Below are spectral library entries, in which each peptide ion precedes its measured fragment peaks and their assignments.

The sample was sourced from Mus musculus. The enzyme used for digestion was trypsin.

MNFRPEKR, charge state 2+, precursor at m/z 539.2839
<peak mz="79.283" i="4"/>,<peak mz="84.045" i="7"/> [imm E-H2O],<peak mz="84.081" i="11"/> [imm K-NH3],<peak mz="85.199" i="5"/>,<peak mz="86.097" i="15"/>,<peak mz="100.495" i="4"/>,<peak mz="102.055" i="5"/> [imm E],<peak mz="104.053" i="21"/> [imm M],
<peak mz="110.072" i="21"/>,<peak mz="112.087" i="7"/> [imm R-NH3],<peak mz="113.071" i="5"/>,<peak mz="115.087" i="5"/>,<peak mz="116.071" i="4"/>,<peak mz="120.081" i="9"/> [imm F],<peak mz="129.102" i="33"/>,<peak mz="136.076" i="9"/>,
<peak mz="147.113" i="7"/>,<peak mz="148.067" i="4"/>,<peak mz="158.092" i="7"/> [y1-NH3],<peak mz="175.119" i="100"/> [y1],<peak mz="179.047" i="4"/>,<peak mz="185.092" i="4"/>,<peak mz="191.118" i="6"/>,<peak mz="213.087" i="7"/>,
<peak mz="225.100" i="8"/>,<peak mz="246.091" i="7"/> [b2],<peak mz="246.156" i="18"/>,<peak mz="250.055" i="6"/>,<peak mz="279.083" i="7"/>,<peak mz="303.213" i="48"/> [y2],<peak mz="370.172" i="4"/>,<peak mz="511.273" i="9"/>,
<peak mz="518.271" i="5"/>,<peak mz="521.262" i="4"/> [a4],<peak mz="528.283" i="4"/>,<peak mz="529.307" i="12"/> [y4],<peak mz="529.739" i="5"/>,<peak mz="530.774" i="21"/> [parent-NH3++],<peak mz="549.264" i="6"/> [b4],<peak mz="691.339" i="6"/>,
<peak mz="732.375" i="5"/>,<peak mz="747.360" i="6"/> [a6],<peak mz="775.344" i="24"/> [b6],<peak mz="808.347" i="5"/>,<peak mz="903.441" i="26"/> [b7]
Confidence in the match: strong, 95%